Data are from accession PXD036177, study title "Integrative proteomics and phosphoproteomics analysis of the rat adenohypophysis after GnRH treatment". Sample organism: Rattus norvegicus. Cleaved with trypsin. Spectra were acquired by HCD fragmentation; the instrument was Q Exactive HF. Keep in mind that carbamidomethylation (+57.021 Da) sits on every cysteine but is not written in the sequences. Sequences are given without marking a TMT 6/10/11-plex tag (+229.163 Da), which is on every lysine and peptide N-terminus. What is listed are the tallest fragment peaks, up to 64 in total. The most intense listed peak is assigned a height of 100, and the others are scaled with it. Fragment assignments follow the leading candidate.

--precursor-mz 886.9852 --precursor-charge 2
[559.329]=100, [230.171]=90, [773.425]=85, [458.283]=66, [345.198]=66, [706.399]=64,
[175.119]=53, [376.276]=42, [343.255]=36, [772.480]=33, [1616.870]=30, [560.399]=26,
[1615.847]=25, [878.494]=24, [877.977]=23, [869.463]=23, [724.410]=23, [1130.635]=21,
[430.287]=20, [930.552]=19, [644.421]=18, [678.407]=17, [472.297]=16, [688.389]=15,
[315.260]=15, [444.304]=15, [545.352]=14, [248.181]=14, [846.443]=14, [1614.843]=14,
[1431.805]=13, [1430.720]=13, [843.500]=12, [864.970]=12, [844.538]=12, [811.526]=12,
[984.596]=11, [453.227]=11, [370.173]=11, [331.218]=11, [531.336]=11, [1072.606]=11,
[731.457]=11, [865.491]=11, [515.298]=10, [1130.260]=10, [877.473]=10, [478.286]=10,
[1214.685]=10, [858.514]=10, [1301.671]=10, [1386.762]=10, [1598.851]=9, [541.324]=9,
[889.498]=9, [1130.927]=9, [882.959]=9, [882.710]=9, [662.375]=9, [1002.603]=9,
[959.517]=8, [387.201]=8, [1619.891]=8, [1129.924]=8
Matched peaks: y(1) +R = 175.119, y(3) +PD = 387.201, y(12) = 1301.671, y(13) +E = 1430.720, b(1) +L = 343.255, b(2) +E = 472.297, b(6) = 846.443, b(7) +L = 959.517, b(8) +L = 1072.606, b(11) +SLN = 1386.762, b(13) +PD = 1598.851, y(3)-NH3 = 370.173, a(1) = 315.260, a(2) = 444.304, a(3) = 545.352, precursor-H2O++ = 877.977, whole tag = 230.171
Best hit: LETGSELLSLNPDR
Match probability: 99%
Not ruled out: -
Elemental formula: C73[13C]4H130N19[15N]O27; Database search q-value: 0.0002; Neutral mass: 1771.956 Da; Order taken from the database: T3-E6, S9-N11, P12-D13